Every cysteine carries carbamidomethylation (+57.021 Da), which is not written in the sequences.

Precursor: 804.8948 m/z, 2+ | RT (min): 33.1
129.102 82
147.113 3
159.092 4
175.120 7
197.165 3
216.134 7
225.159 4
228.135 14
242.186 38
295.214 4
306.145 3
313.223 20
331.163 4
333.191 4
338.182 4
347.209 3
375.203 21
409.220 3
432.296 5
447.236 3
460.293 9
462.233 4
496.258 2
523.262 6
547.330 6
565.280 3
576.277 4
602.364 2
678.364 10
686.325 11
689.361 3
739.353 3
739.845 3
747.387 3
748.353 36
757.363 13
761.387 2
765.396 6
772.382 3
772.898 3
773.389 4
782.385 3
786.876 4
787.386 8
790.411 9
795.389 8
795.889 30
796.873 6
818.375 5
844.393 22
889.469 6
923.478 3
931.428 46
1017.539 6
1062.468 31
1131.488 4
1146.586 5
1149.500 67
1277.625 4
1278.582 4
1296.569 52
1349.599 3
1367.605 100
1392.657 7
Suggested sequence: LKAFSMSSAYNAYR
Probability correct: 99%
Calculated monoisotopic mass: 1607.7766 Da
Share of listed intensity explained: 69%
Observed mass: 1607.775 Da
Peak labels:
129.102 82 unassigned
147.113 3 unassigned
159.092 4 unassigned
175.120 7 y1
197.165 3 unassigned
216.134 7 unassigned
225.159 4 b2-NH3
228.135 14 unassigned
242.186 38 b2
295.214 4 b3-H2O
306.145 3 int AFS
313.223 20 b3
331.163 4 unassigned
333.191 4 unassigned
338.182 4 y2
347.209 3 int KAF
375.203 21 unassigned
409.220 3 y3
432.296 5 a4
447.236 3 unassigned
460.293 9 b4
462.233 4 b9²⁺
496.258 2 unassigned
523.262 6 y4
547.330 6 b5
565.280 3 unassigned
576.277 4 unassigned
602.364 2 unassigned
678.364 10 b6
686.325 11 y5
689.361 3 unassigned
739.353 3 y13-H2O²⁺
739.845 3 y13-NH3²⁺
747.387 3 b7-H2O
748.353 36 y13²⁺
757.363 13 y6
761.387 2 unassigned
765.396 6 b7
772.382 3 unassigned
772.898 3 unassigned
773.389 4 unassigned
782.385 3 unassigned
786.876 4 unassigned
787.386 8 unassigned
790.411 9 unassigned
795.389 8 unassigned
795.889 30 p-H2O²⁺
796.873 6 unassigned
818.375 5 unassigned
844.393 22 y7
889.469 6 unassigned
923.478 3 unassigned
931.428 46 y8
1017.539 6 unassigned
1062.468 31 y9
1131.488 4 y10-H2O
1146.586 5 unassigned
1149.500 67 y10
1277.625 4 unassigned
1278.582 4 unassigned
1296.569 52 y11
1349.599 3 y12-H2O
1367.605 100 y12
1392.657 7 unassigned

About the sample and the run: Sample details: run type: standard. Fragmentation used: HCD. Sample: chemically synthesised peptides.